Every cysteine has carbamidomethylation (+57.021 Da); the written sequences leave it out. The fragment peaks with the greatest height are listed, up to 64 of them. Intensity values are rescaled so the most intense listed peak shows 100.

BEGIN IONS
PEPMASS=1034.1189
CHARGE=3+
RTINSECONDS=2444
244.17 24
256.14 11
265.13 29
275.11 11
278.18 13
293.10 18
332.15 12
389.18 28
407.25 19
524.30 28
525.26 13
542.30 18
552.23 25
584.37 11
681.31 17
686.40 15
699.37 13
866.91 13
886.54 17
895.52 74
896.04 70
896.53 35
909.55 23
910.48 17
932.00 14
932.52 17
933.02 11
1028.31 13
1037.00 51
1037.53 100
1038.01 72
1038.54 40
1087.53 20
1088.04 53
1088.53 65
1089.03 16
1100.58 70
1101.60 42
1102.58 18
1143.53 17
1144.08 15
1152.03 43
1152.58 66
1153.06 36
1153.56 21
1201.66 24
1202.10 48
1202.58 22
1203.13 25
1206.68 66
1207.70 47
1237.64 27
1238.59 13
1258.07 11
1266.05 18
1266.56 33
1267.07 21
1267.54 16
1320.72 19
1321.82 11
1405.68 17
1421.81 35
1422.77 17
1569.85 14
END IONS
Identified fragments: 686.40 = y_5, 1100.58 = y_9, 1237.64 = y_10 +H, 932.00 = y_15(2+), 1037.00 = y_17(2+) +PI, 1087.53 = y_18(2+) +T, 1152.03 = y_19(2+) +E, 1201.66 = y_20(2+) +V, 1266.56 = y_21(2+) +E, 293.10 = b_2 +EY, 407.25 = b_4 +GG, 699.37 = b_6 +YE, 275.11 = b_2-H2O, 332.15 = b_3-H2O, 389.18 = b_4-H2O, 552.23 = b_5-H2O, 681.31 = b_6-H2O, 265.13 = a_2, 1101.60 = y_9 iso1
Best match: EYGGYEVETPIMYDSEHPSMVSYFNR
ID confidence: fairly high, 90%
Molecular formula: C138H194N32O46S2; Monoisotopic mass: 3099.3266 Da; Precursor error: +2.7 ppm; Cleavages seen: 11 of 25; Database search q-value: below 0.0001; From protein: Threonine--tRNA ligase (thrS, A9A2B1); Neutral mass: 3099.335 Da

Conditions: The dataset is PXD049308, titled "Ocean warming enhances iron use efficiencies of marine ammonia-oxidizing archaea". The sample under study is from Nitrosopumilus maritimus SCM1. Mid-exponential cells; proteins extracted by modified bead-beating method, trypsin digested; LC-MS/MS on Dionex nanoLC coupled to Thermo Orbitrap Fusion. Sample details: strain: SCM1; material: whole cells; medium: trace metal clean medium with 1 mM ammonia. Peptides were generated by digestion with trypsin. The peptides were measured on Orbitrap Fusion. Expect fragment mass errors of up to 0.5 m/z.